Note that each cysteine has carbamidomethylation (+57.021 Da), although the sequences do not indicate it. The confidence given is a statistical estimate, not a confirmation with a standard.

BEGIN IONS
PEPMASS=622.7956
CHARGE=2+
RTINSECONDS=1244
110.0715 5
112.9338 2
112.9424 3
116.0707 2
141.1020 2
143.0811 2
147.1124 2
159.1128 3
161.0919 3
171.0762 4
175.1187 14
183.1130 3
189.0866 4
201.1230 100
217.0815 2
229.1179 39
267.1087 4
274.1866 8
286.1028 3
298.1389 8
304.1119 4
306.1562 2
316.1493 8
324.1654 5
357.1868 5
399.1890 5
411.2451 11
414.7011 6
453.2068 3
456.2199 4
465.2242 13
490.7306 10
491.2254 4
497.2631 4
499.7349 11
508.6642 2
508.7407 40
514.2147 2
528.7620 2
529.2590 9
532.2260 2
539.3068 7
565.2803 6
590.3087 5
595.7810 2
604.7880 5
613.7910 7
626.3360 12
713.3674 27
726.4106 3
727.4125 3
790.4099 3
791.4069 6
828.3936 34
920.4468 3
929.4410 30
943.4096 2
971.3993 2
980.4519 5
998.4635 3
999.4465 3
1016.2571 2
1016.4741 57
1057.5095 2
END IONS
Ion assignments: y1 175.1187, y2 274.1866, y3 411.2451, y4 539.3068, y5 626.3360, y6 713.3674, y6 2+ 357.1868, y7 828.3936, y7 2+ 414.7011, y8 929.4410, y8 2+ 465.2242, y9 1016.4741, y9 2+ 508.7407, y10 2+ 565.2803, b2 229.1179, b3 316.1493, b5 532.2260, b9 971.3993, y8-H2O 2+ 456.2199, y9-H2O 998.4635, y9-NH3 999.4465, y9-H2O 2+ 499.7349, b3-H2O 298.1389, b4-H2O 399.1890, b5-H2O 514.2147, a2 201.1230, a9 943.4096, precursor-H2O 2+ 613.7910, int. ST-CO 161.0919, int. ST-H2O 171.0762, int. ST 189.0866, int. TD 217.0815, int. STD-H2O 286.1028, int. STD 304.1119, immonium H 110.0715
Best hit: DLSTDSSQHVR
Match confidence: very strong, 99%
Mods: none; Elemental formula: C49H81N17O21; Precursor mass error: -2.1 ppm; Intensity explained: 83%; Bond coverage: 10 of 10; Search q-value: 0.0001; Measured neutral mass: 1243.577 Da

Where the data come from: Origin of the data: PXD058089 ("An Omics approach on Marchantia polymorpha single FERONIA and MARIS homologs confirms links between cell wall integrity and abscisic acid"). The biological source of the sample is Marchantia polymorpha. Sample details: run type: fraction series; material: thallus with rhizoids; pooled conditions: Tak-1, Tak-2, Mpfer-1, Mpmri-1; extract: strong cation exchange fractionation; fraction: SCX fraction 6. The peptides result from digestion with trypsin. Instrument: Q Exactive Plus; fragmentation: HCD.